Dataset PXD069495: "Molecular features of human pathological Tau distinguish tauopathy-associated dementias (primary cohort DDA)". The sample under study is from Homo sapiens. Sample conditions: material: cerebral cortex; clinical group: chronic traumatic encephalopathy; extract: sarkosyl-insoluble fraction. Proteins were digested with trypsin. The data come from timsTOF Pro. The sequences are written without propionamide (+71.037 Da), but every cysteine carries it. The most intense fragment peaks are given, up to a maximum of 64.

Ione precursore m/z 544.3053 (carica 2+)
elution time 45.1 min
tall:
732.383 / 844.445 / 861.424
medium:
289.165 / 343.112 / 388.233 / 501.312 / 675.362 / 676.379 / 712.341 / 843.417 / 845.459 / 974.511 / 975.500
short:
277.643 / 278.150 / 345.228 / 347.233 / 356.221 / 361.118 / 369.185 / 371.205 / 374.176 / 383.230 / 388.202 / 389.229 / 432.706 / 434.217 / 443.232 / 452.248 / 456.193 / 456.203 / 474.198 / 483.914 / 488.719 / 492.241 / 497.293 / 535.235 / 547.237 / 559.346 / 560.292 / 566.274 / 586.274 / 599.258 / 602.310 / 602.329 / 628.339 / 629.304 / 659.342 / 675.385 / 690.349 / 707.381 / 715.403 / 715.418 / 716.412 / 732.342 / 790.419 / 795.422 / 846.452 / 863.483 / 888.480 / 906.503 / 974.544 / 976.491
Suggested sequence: LLEGCLVGGR - confident
Mods: only the fixed ones | Molecular formula: C46H82N14O14S | Share of listed intensity explained: 55% | Bonds covered: 7 of 9 | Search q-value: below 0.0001 | Organism: Homo sapiens | Measured neutral mass: 1086.596 Da | Residues the ladder does not order: G8-R10
Assignments: 289.17 [y3]; 356.22 [b3]; 361.12 [internal-EGC]; 371.21 [y4-NH3]; 388.23 [y4]; 501.31 [y5]; 675.36 [y6]; 732.38 [y7]; 843.42 [y8-H2O]; 861.42 [y8]; 974.51 [y9]